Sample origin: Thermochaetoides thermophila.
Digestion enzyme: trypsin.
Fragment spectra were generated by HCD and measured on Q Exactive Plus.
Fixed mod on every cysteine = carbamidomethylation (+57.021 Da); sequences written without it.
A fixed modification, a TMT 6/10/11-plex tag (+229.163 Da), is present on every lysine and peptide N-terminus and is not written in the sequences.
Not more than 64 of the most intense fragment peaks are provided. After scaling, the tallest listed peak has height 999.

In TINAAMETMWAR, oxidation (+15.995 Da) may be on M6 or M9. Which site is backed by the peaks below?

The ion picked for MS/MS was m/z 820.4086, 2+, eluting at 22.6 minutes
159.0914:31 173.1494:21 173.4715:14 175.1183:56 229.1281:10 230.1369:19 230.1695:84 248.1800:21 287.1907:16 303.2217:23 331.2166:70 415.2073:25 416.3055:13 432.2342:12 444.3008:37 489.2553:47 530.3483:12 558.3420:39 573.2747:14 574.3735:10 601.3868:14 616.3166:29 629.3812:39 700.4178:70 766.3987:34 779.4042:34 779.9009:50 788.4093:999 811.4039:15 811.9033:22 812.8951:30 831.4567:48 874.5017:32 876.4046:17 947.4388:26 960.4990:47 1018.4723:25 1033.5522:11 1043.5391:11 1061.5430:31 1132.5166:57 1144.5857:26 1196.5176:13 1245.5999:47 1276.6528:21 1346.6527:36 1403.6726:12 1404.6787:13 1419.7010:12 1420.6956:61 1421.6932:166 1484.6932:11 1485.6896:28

M9, not M6, is consistent with b6+ at 831.4567, b7+ at 960.4990 and b8+ at 1061.5430. It is on M9, making the peptide TINAAMETM(+15.99)WAR.

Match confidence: almost certain
Annotation: 159.0914 -> imm. W, 175.1183 -> y1+, 229.1281 -> y2-NH3+, 230.1695 -> cleaved tag, 303.2217 -> a1+, 331.2166 -> b1+, 415.2073 -> y3-NH3+, 416.3055 -> a2+, 432.2342 -> y3+, 444.3008 -> b2+, 530.3483 -> a3+, 558.3420 -> b3+, 601.3868 -> a4+, 616.3166 -> y5-CH4SO+, 629.3812 -> b4+, 700.4178 -> b5+, 788.4093 -> parent-CH4SO++, 811.4039 -> parent-H2O++, 811.9033 -> parent-H2O++ M+1, 831.4567 -> b6+, 876.4046 -> y7-CH4SO+, 947.4388 -> y8-CH4SO+, 960.4990 -> b7+, 1018.4723 -> y9-CH4SO+, 1033.5522 -> a8+, 1043.5391 -> b8-H2O+, 1061.5430 -> b8+, 1132.5166 -> y10-CH4SO+, 1144.5857 -> b9-CH4SO+, 1196.5176 -> y10+, 1245.5999 -> y11-CH4SO+